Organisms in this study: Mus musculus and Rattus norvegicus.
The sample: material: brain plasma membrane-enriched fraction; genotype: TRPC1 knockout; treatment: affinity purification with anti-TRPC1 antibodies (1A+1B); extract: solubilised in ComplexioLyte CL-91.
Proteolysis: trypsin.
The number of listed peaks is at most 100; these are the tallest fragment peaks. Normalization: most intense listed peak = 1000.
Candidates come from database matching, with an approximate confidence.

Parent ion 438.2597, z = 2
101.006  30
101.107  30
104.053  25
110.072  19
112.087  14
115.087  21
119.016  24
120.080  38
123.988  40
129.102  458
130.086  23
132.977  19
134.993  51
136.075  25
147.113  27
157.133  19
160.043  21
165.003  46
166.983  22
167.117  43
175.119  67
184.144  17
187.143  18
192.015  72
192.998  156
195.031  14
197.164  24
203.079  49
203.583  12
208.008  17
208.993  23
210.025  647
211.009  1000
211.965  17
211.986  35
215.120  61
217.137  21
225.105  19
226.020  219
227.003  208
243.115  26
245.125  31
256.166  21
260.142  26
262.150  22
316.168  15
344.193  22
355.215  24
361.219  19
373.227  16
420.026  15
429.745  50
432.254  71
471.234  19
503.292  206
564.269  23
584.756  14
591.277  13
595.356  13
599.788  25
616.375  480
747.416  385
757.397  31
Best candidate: KMLAAVSR (very strong, 99%)
Mass error: -1.2 ppm; Share of listed intensity explained: 29%; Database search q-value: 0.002; Neutral mass: 874.505 Da; Order not fixed by the main ion series: none
Labelled peaks: 175.12 [y(1) +R], 262.15 [y(2) +S], 361.22 [y(3) +V], 432.25 [y(4) +A], 503.29 [y(5) +A], 616.38 [y(6) +L], 747.42 [y(7) +M], 260.14 [b(2) +KM], 373.23 [b(3) +L], 245.13 [y(2)-NH3], 344.19 [y(3)-NH3], 243.12 [b(2)-NH3], 355.22 [b(3)-H2O], 101.11 [a(1)], 429.75 [parent-NH3^2], 256.17 [LAA internal], 316.17 [MLA internal], 104.05 [imm. M], 112.09 [imm. R-NH3]